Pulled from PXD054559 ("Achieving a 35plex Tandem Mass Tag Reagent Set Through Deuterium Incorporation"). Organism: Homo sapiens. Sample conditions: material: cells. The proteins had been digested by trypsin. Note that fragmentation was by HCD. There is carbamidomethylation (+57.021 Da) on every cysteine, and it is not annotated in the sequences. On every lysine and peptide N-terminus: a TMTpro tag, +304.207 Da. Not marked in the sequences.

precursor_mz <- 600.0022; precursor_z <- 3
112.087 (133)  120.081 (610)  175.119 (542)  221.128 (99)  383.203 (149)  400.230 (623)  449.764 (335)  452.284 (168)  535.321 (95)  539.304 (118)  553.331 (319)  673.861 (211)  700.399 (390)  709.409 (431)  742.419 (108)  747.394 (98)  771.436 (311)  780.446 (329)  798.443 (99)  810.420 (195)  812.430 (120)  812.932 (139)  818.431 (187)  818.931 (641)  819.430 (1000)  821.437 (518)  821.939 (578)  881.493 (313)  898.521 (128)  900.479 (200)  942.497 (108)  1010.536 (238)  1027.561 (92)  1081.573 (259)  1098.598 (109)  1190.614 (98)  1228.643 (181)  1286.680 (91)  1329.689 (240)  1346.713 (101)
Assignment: FTFAETAGLRPGAR
Confidence: firm
PTMs: only the fixed ones
Formula: C75[13C]7H129N21[15N]2O22
Share of listed intensity explained: 62%
Cleavages seen: 7 of 13
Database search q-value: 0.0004
Protein's organism: Homo sapiens
Residues whose order the peaks leave open: T6-R10, P11-A13
Fragment ions: y4 = 400.230 | F immonium = 120.081 | y1 = 175.119 | y7-17 = 709.409 | b3 = 700.399 | y9(2+) = 449.764 | y8-17 = 780.446 | b2 = 553.331 | y9-17 = 881.493 | b4 = 771.436 | y11-17 = 1081.573 | y13-17 = 1329.689 | y10-17 = 1010.536 | y13(2+) = 673.861 | b5 = 900.479 | y12-17 = 1228.643 | b1 = 452.284 | y4-17 = 383.203 | R-17 immonium = 112.087 | y9 = 898.521 | y5-17 = 539.304 | y11 = 1098.598 | y13 = 1346.713 | b2-18 = 535.321 | y10 = 1027.561